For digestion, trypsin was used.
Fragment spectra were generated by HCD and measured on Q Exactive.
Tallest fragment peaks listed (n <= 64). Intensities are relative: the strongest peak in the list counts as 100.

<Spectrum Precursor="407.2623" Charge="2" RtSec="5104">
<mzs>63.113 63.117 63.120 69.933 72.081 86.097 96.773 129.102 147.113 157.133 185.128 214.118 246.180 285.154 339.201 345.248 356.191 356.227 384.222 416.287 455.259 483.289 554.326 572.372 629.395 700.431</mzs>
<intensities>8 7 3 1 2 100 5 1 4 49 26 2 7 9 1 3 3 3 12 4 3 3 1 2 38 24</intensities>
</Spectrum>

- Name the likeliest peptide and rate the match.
  1) LAGGVAVVK [very strong]

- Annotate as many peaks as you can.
  imm V 72.081, imm L/I 86.097, y_1-H2O 129.102, y_1 147.113, a_2 157.133, b_2 185.128, internal-GGV 214.118, y_2 246.180, internal-AGGV 285.154, y_3 345.248, y_4 416.287, y_6 572.372, y_7 629.395, y_8 700.431

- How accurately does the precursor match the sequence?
  Calc. m/z 407.2633, error -2.4 ppm.

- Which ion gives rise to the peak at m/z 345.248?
  That's y_3 at m/z 345.248, in other words the last 3 residues (VVK), charge 1+.